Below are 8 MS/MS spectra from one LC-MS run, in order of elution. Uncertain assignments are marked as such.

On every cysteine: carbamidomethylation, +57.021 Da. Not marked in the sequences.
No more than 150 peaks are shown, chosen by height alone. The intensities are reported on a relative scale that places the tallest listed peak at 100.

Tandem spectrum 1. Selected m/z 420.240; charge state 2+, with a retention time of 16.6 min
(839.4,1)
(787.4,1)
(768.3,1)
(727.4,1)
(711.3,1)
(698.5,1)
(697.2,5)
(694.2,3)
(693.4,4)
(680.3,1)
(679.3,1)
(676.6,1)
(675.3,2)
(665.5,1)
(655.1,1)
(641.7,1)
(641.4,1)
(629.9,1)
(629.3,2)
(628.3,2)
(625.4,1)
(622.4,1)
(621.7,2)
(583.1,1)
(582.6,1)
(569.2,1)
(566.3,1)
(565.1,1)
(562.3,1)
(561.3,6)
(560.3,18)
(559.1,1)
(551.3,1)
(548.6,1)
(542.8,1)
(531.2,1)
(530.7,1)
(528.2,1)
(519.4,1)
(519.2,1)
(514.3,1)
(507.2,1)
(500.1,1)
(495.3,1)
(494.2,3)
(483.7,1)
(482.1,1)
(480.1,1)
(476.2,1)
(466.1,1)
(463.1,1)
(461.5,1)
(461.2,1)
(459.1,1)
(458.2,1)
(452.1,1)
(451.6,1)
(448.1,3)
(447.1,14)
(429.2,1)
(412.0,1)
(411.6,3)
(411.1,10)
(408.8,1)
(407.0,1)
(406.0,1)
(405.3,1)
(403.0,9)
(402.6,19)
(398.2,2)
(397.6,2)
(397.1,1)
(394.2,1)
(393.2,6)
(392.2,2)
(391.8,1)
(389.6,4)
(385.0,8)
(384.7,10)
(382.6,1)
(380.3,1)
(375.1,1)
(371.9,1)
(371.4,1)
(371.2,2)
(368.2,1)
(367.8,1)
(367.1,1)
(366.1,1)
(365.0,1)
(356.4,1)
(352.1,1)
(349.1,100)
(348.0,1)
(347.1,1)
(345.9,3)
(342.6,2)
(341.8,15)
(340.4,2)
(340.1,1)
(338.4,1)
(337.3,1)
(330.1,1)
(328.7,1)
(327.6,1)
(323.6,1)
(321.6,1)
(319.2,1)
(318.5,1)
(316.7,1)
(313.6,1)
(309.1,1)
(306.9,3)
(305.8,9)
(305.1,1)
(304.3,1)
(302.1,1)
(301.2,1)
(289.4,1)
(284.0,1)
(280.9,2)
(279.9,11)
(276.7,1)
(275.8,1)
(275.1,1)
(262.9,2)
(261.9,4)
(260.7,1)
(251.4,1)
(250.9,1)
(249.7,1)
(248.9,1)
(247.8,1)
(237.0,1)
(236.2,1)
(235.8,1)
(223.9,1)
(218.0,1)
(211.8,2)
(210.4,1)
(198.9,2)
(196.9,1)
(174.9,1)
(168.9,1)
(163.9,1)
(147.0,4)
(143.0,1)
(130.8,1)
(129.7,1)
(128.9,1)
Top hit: AAHLTAGAK
Estimated probability: 0.99
Also possible: none
Molecular formula: C36H62N12O11
Theoretical neutral mass: 838.4661 Da
Fragment annotation: 147.0: y1, 261.9: b3-H2O, 279.9: b3, 345.9: y4, 349.1: y7^2, 384.7: y8^2, 393.2: b4, 394.2: b4 M+1, 411.1: p-H2O^2, 447.1: y5, 448.1: y5 M+1, 494.2: b5, 495.3: b5 M+1, 560.3: y6, 561.3: y6 M+1, 675.3: b8-H2O, 693.4: b8, 697.2: y7

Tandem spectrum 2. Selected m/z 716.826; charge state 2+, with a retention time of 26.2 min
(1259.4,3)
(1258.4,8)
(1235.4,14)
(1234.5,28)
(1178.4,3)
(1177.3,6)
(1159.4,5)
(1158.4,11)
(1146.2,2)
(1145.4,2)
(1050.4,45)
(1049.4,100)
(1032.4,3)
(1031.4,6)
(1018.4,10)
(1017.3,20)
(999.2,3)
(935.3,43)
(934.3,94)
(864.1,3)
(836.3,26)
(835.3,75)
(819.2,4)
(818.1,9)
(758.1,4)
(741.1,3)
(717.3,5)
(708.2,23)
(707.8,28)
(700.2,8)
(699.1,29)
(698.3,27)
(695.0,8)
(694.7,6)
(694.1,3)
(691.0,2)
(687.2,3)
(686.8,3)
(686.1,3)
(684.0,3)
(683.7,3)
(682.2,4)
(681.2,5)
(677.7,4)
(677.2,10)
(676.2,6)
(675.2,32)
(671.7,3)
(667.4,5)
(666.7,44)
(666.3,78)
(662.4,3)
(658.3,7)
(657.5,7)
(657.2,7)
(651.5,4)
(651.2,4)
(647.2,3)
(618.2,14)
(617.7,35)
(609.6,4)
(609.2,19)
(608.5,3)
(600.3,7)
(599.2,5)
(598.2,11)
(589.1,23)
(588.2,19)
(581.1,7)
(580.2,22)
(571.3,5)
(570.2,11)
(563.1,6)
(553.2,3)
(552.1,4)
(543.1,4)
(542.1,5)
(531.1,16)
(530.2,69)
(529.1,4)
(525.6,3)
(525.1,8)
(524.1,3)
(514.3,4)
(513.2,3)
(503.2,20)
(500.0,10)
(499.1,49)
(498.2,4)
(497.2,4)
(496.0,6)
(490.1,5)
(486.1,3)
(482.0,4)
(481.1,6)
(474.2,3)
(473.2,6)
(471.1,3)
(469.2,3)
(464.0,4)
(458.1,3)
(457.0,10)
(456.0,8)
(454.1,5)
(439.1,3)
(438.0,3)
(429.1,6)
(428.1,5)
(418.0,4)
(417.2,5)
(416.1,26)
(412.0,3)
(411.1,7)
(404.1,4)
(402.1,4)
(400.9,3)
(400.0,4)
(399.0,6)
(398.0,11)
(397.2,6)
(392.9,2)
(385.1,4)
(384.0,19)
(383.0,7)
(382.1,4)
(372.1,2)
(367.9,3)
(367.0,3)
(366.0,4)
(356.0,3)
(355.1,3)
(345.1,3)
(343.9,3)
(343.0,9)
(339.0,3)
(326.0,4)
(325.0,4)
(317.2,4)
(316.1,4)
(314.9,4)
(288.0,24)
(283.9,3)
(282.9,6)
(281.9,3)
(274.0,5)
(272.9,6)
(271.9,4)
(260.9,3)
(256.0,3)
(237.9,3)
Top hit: TPGQN[Deamidated]VCSGDQIR
Estimated probability: 0.98
Also possible: none
Molecular formula: C56H93N19O23S
Theoretical neutral mass: 1431.6412 Da
Fragment annotation: 237.9: b3-H2O, 256.0: b3, 288.0: y2, 366.0: b4-H2O, 384.0: b4, 385.1: b4 M+1, 416.1: y3, 417.2: y3 M+1, 481.1: b5-H2O, 499.1: b5, 500.0: b5 M+1, 513.2: y4-H2O, 525.1: y9^2, 531.1: y4, 570.2: y5-H2O or a6, 580.2: b6-H2O or y10-H2O^2, 588.2: y5, 589.1: y10^2, 598.2: b6, 599.2: b6 M+1, 617.7: y11^2, 666.3: y12^2, 675.2: y6, 676.2: y6 M+1, 707.8: p-H2O^2, 758.1: b7, 818.1: y7-NH3, 819.2: y7-NH3 M+1, 835.3: y7, 836.3: y7 M+1, 934.3: y8, 935.3: y8 M+1, 999.2: b10-H2O, 1017.3: b10, 1018.4: b10 M+1, 1049.4: y9, 1050.4: y9 M+1, 1145.4: b11, 1234.5: y11, 1235.4: y11 M+1, 1258.4: b12, 1259.4: b12 M+1

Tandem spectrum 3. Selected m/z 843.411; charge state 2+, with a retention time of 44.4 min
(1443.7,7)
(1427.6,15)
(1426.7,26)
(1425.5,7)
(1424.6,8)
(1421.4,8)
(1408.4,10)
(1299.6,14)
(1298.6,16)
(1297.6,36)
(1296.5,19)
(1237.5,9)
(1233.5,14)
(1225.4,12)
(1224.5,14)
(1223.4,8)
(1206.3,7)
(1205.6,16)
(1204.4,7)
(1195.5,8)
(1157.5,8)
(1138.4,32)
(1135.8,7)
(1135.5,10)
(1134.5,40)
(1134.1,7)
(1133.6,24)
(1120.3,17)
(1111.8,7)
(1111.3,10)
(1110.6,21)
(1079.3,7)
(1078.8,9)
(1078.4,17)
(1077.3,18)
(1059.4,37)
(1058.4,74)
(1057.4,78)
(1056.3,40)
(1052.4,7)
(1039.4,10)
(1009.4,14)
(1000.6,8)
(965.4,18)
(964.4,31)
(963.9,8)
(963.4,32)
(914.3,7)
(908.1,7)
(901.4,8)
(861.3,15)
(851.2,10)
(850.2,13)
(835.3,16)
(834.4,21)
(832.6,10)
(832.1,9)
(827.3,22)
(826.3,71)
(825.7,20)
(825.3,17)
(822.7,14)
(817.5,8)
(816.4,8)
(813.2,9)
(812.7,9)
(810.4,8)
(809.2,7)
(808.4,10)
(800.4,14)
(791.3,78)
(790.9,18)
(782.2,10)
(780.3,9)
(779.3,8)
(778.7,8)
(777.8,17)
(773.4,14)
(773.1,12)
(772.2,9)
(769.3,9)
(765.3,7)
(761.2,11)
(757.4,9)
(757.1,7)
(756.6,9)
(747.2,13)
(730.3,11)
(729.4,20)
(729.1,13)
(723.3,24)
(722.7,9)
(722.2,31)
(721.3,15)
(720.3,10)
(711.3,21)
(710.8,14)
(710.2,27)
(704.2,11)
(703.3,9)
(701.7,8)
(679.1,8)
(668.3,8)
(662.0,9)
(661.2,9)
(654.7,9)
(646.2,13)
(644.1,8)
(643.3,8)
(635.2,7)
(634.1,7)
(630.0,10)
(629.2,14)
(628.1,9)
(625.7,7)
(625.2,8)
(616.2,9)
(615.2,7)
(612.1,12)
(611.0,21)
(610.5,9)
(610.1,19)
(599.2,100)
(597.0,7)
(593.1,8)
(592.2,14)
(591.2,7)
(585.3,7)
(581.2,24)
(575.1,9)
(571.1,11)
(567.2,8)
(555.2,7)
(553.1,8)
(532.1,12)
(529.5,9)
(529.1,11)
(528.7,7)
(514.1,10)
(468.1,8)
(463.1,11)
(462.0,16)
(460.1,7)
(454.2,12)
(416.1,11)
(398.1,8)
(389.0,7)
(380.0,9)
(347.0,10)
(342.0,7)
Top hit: MKEYGIIESGDSLDK as its M+1 isotope
Estimated probability: 0.99
Also possible: none
Molecular formula: C72H117N17O27S
Theoretical neutral mass: 1683.8026 Da
Fragment annotation: 389.0: b3, 462.0: y4, 581.2: a5, 591.2: b5-H2O, 592.2: b5-NH3, 634.1: y6, 721.3: y7, 722.2: b6, 850.2: y8, 963.4: y9, 1133.6: y11, 1195.5: a11, 1223.4: b11, 1296.5: y12

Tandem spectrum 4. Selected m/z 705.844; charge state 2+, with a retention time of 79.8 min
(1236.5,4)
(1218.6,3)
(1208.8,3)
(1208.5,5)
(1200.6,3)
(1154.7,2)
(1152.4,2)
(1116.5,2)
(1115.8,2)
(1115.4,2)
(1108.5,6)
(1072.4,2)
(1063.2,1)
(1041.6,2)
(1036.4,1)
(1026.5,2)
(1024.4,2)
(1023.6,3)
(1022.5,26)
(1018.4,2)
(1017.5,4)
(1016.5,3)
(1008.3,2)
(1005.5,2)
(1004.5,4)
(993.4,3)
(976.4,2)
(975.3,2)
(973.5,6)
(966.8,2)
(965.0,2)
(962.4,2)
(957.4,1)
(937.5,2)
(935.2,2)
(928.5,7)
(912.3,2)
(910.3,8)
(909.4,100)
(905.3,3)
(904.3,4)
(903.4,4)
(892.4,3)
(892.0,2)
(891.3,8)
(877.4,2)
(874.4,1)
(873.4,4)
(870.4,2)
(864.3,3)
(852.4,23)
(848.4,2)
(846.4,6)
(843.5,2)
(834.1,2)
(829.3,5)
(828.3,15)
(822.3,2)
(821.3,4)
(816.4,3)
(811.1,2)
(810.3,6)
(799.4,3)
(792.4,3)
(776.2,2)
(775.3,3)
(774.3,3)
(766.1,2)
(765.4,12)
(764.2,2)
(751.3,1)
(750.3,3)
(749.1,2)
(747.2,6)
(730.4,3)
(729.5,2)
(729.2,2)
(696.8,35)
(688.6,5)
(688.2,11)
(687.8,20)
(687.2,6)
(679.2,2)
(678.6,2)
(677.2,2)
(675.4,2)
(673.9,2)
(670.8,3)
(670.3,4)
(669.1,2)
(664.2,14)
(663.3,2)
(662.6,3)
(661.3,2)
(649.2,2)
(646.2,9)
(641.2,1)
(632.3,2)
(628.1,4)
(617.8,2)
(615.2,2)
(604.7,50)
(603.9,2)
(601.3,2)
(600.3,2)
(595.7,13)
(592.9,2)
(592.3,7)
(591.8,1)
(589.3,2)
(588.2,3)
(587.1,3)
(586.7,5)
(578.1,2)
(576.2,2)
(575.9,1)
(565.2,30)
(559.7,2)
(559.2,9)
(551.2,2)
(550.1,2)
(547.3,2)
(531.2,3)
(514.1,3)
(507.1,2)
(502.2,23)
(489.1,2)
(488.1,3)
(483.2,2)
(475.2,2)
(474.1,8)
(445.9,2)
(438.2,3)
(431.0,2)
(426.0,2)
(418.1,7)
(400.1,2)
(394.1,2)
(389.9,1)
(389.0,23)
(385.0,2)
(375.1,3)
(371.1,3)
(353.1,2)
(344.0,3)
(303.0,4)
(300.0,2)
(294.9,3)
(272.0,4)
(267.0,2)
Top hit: AMWLGSTVFDGAR
Estimated probability: 0.99
Also possible: none
Molecular formula: C63H95N17O18S
Theoretical neutral mass: 1409.6762 Da
Fragment annotation: 371.1: b3-H2O, 389.0: b3, 389.9: b3 M+1, 400.1: y4-H2O, 418.1: y4, 474.1: a4, 502.2: b4, 531.2: a5, 559.2: b5, 565.2: y5, 595.7: y11-H2O^2, 604.7: y11^2, 646.2: b6, 664.2: y6, 696.8: p-H2O^2, 765.4: y7, 828.3: b8-H2O, 829.3: b8-H2O M+1, 846.4: b8, 852.4: y8, 891.3: y9-H2O, 909.4: y9, 910.3: y9 M+1, 975.3: b9-H2O, 976.4: b9-H2O M+1, 993.4: b9, 1004.5: y10-H2O, 1022.5: y10, 1023.6: y10 M+1, 1108.5: b10, 1218.6: b12-H2O, 1236.5: b12

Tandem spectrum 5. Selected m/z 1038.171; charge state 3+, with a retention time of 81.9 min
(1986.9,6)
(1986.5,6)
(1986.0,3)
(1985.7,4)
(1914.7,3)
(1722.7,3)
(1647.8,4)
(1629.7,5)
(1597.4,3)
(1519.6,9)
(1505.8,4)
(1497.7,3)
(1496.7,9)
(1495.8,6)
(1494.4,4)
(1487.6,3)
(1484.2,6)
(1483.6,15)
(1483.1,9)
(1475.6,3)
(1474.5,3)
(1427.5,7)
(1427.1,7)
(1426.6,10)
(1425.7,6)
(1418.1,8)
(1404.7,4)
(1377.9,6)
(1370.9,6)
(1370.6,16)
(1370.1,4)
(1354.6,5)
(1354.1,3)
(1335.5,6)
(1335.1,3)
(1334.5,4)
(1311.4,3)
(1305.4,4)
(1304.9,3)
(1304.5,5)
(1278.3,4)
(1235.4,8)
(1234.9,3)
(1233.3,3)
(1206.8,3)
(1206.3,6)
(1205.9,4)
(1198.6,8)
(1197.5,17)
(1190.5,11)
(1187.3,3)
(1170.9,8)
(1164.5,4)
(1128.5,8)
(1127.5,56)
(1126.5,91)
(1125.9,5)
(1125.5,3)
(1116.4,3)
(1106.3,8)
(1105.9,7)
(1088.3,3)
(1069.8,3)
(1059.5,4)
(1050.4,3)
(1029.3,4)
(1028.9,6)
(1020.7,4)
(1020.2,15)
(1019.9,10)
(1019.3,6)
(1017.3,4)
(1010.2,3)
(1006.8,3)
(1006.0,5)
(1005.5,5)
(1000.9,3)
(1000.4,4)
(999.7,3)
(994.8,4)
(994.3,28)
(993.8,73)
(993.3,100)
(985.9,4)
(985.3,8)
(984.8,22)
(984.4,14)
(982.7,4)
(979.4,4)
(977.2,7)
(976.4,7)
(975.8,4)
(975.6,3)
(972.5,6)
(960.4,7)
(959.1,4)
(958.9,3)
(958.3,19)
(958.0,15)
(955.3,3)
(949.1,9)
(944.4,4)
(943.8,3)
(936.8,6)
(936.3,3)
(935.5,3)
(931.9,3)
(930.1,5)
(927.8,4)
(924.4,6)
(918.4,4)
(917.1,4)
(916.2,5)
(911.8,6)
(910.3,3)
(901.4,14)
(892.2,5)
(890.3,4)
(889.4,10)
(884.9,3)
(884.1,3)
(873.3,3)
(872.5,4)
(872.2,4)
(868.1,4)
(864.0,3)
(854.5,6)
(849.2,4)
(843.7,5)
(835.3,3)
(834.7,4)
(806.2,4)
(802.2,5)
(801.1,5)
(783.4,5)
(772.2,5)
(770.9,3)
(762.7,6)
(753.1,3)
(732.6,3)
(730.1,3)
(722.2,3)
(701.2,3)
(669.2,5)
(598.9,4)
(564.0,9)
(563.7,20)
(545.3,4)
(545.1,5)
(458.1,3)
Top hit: EVQFGGDAANHNPADYDLAPGAEAGSLAIIK as its M+1 isotope
Estimated probability: 0.80
Also possible: EVQFGGDAANHNPADYDLAPGAQ[Deamidated]AGSLAIIK as its M+1 isotope (0.10)
Fragment annotation under the best match: 563.7: b11^2 or y12^2, 901.4: y9 or b17^2, 949.1: b18-H2O^2 or b18-NH3^2, 958.3: b18^2, 972.5: y10, 984.4: b19-H2O^2 or y20-H2O^2, 993.3: b19^2 or y20^2, 1126.5: y12, 1127.5: y12 M+1, 1170.9: b23^2, 1190.5: y24^2, 1197.5: y13, 1198.6: y13 M+1, 1370.6: b28^2, 1418.1: b29-NH3^2 or b29-H2O^2, 1425.7: y15, 1426.6: b29^2, 1914.7: b18

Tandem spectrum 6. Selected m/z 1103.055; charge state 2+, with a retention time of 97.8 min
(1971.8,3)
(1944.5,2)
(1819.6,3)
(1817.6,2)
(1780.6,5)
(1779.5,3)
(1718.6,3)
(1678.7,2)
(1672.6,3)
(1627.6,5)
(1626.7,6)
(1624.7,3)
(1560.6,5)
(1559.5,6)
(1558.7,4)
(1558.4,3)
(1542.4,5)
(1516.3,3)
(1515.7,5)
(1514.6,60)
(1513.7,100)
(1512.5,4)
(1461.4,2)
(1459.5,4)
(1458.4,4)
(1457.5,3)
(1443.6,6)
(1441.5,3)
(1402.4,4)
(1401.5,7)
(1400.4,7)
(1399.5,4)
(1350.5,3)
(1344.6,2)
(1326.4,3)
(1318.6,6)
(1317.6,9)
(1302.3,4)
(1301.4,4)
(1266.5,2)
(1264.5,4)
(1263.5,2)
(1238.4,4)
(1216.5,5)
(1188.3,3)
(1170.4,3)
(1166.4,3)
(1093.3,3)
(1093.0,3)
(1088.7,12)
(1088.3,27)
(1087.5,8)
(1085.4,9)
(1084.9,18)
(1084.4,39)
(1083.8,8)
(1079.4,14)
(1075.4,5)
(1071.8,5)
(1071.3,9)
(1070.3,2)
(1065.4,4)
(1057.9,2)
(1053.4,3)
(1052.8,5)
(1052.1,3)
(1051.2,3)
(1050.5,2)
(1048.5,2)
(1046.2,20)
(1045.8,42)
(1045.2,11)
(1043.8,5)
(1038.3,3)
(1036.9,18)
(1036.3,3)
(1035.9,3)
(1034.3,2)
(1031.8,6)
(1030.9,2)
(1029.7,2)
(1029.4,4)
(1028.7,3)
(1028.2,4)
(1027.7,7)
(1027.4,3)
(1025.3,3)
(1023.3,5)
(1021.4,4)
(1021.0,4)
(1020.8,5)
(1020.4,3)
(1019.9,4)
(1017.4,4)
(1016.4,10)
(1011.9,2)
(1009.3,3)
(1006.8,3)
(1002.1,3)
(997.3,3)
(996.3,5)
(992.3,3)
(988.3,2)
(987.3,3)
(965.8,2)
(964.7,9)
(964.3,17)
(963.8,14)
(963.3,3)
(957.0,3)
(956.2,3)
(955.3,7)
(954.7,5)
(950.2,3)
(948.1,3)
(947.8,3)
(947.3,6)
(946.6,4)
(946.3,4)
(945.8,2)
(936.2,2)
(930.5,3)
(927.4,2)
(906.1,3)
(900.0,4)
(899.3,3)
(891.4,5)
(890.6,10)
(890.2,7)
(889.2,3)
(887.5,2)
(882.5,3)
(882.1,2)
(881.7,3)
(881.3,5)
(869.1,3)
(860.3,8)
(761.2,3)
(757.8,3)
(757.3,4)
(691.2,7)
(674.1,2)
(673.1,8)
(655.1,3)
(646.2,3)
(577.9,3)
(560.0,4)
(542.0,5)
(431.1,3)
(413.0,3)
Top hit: ESMTEIPVTEAGVVDLDALSK as its M+1 isotope
Estimated probability: 0.40
Also possible: none of these (0.60)
Fragment annotation: 431.1: b4-H2O, 646.2: y6, 673.1: b6-H2O, 674.1: b6-H2O M+1, 691.2: b6, 761.2: y7, 860.3: y8, 1016.4: y10, 1017.4: y10 M+1, 1087.5: y11, 1170.4: b11-H2O, 1216.5: y12, 1317.6: y13, 1318.6: y13 M+1, 1326.4: b13-H2O, 1344.6: b13, 1443.6: b14, 1513.7: y15, 1514.6: y15 M+1, 1558.7: b15, 1626.7: y16, 1627.6: y16 M+1

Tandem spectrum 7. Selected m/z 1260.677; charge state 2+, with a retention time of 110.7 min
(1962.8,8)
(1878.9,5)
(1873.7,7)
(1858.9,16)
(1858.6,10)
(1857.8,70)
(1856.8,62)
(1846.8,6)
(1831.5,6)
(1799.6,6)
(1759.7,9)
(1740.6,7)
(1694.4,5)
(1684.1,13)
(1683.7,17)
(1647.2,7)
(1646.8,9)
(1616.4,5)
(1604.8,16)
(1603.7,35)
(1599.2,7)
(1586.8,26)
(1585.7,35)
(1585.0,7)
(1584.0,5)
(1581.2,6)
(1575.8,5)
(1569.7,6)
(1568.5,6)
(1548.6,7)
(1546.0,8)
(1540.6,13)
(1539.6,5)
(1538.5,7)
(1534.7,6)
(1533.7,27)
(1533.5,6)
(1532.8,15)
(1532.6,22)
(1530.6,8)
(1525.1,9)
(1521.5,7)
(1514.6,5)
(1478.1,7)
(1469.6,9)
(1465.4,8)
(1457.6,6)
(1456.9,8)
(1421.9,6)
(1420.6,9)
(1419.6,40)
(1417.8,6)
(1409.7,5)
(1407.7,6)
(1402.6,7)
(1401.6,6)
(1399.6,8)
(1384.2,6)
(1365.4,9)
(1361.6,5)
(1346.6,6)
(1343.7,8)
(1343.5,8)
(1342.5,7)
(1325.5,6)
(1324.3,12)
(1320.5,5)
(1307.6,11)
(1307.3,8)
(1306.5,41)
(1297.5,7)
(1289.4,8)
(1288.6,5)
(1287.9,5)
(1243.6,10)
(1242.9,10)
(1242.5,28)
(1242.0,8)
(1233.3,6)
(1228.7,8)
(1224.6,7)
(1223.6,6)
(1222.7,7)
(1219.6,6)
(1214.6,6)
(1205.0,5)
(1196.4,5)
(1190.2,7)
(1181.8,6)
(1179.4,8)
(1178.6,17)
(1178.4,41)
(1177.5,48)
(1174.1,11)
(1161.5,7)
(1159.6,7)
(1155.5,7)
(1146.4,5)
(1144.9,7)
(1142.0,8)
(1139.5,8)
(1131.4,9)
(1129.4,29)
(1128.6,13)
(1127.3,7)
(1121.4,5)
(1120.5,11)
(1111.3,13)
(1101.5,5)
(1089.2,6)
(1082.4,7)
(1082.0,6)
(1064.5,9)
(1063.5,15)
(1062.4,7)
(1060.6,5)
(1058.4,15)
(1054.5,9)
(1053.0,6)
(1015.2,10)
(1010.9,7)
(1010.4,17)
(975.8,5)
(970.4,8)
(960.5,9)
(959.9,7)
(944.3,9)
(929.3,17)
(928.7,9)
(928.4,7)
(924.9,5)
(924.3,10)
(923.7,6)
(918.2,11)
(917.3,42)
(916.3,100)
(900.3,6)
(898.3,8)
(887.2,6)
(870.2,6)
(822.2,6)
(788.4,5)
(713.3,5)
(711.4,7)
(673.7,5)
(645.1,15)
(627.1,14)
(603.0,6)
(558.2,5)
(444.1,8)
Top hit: ALLTTYPNLLLEGGFPGGFNPTVK as its M+1 isotope
Estimated probability: 0.99
Also possible: none
Molecular formula: C119H183N27O33
Theoretical neutral mass: 2518.3472 Da
Fragment annotation: 444.1: y4, 558.2: y5, 645.1: b6-H2O, 898.3: y9-H2O, 916.3: y9, 917.3: y9 M+1, 929.3: y18^2, 970.4: b9-NH3, 1010.4: y19^2, 1063.5: y10, 1064.5: y10 M+1, 1082.4: b10-H2O, 1120.5: y11, 1121.4: y11 M+1, 1177.5: y12, 1178.4: y12 M+1, 1288.6: y13-H2O, 1306.5: y13, 1307.3: y13 M+1, 1399.6: b13, 1401.6: y14-H2O, 1402.6: y14-NH3, 1419.6: y14, 1420.6: y14 M+1, 1532.6: y15, 1585.7: b15-H2O, 1586.8: b15-H2O M+1, 1603.7: b15, 1604.8: b15 M+1, 1683.7: b16-NH3, 1759.7: y17, 1856.8: y18, 1857.8: y18 M+1

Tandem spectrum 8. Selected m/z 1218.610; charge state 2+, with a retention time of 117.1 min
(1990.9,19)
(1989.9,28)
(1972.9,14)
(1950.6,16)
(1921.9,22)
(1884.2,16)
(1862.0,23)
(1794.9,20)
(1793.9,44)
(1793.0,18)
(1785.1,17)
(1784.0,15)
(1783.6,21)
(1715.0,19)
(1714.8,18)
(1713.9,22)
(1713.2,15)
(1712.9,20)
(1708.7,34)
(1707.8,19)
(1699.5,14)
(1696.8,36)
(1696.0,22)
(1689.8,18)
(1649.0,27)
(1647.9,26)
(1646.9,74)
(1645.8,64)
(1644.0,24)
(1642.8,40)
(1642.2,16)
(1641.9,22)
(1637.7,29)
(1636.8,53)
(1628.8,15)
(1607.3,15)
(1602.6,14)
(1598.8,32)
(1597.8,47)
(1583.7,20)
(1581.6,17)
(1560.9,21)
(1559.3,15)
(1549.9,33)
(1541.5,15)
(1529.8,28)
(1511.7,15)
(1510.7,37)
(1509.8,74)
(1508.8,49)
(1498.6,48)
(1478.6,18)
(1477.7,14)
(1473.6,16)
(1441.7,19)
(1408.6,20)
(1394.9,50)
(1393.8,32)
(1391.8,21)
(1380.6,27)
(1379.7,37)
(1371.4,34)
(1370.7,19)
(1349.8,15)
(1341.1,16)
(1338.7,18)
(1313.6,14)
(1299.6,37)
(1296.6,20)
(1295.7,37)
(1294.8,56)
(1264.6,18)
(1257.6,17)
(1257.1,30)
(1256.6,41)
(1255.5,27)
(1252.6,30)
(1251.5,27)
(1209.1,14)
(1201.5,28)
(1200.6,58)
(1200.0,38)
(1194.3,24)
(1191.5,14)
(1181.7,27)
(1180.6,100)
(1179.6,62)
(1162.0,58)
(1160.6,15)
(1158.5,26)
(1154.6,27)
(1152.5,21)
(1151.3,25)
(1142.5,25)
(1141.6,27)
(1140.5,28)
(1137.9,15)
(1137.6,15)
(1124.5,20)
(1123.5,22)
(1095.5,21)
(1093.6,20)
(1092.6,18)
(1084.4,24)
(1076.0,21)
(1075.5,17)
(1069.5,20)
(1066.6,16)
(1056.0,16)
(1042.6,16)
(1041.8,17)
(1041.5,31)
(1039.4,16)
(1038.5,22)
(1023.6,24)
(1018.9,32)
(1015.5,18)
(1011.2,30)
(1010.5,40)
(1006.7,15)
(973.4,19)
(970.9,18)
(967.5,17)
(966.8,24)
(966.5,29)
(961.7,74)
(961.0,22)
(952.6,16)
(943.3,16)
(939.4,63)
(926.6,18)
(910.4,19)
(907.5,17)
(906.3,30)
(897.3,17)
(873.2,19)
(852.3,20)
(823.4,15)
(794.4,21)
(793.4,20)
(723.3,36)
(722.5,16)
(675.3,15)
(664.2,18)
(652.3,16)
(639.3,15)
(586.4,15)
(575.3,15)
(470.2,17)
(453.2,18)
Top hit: EIAAETIASGIQQLASEAFQDSR as its M+1 isotope
Estimated probability: 0.90
Also possible: EIAAETIASGIQQLGTEAFQDSR as its M+1 isotope (0.05)
More than one sequence is compatible with the scan.
Molecular formula: C103H167N29O39
Theoretical neutral mass: 2434.1976 Da
Fragment annotation under the best match: 652.3: y5, 723.3: y6, 852.3: y7, 939.4: y8, 943.3: b10, 961.7: y18^2, 1010.5: y9, 1038.5: b11-H2O, 1039.4: b11-H2O M+1, 1123.5: y10, 1209.1: p-H2O^2, 1251.5: y11, 1379.7: y12, 1380.6: y12 M+1, 1549.9: y14, 1583.7: b16, 1636.8: y15, 1637.7: y15 M+1, 1707.8: y16, 1712.9: b17, 1784.0: b18, 1785.1: b18 M+1, 1921.9: y18

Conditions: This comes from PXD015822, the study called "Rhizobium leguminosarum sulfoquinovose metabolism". The material is from Rhizobium cf. leguminosarum. Conditions of this sample: material: whole cell lysate; treatment: sulfoquinovose. The digesting enzyme was trypsin. The measurements used LTQ Orbitrap Elite as the mass spectrometer and CID for fragmentation. Fragment m/z values are accurate only to about 0.5.